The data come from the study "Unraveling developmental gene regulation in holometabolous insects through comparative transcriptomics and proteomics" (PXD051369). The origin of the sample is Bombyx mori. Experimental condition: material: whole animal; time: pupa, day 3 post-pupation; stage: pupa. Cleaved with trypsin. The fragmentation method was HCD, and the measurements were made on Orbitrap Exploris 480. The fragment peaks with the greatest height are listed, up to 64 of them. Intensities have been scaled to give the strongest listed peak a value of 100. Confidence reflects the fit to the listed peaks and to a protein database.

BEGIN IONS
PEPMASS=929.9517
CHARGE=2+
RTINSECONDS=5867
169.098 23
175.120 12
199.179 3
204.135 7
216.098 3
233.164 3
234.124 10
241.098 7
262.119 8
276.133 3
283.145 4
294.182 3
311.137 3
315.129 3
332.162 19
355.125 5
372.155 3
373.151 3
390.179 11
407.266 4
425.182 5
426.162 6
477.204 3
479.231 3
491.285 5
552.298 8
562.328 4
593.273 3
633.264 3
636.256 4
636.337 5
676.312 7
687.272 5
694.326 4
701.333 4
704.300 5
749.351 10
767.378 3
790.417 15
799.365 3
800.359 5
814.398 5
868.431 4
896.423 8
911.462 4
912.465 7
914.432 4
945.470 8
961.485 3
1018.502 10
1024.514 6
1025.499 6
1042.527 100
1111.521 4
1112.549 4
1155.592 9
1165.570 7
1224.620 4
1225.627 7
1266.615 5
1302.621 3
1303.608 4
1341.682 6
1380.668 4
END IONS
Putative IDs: {"NFQQDALPPVLNDMEK": "99%"}
PTMs: none | Cleavages seen: 8 of 15 | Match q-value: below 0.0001 | Neutral mass: 1857.889 Da | Stretches of unproven order: N1-F2, P9-V10, L11-K16
Peak assignments: y6 749.351 | y8 +PV 945.470 | y9 +P 1042.527 | y10 +L 1155.592 | y12 +DA 1341.682 | b2 +NF 262.119 | b3 +Q 390.179 | b5 +QD 633.264 | b6 +A 704.300 | b8 +LP 914.432 | y9-H2O 1024.514 | y9-NH3 1025.499 | b3-NH3 373.151 | b6-NH3 687.272 | b7-H2O 799.365 | b7-NH3 800.359 | b8-H2O 896.423 | a2 234.124 | int. FQ 276.133 | int. PPV 294.182 | int. QDA 315.129 | int. LPPV 407.266 | int. PPVLND 636.337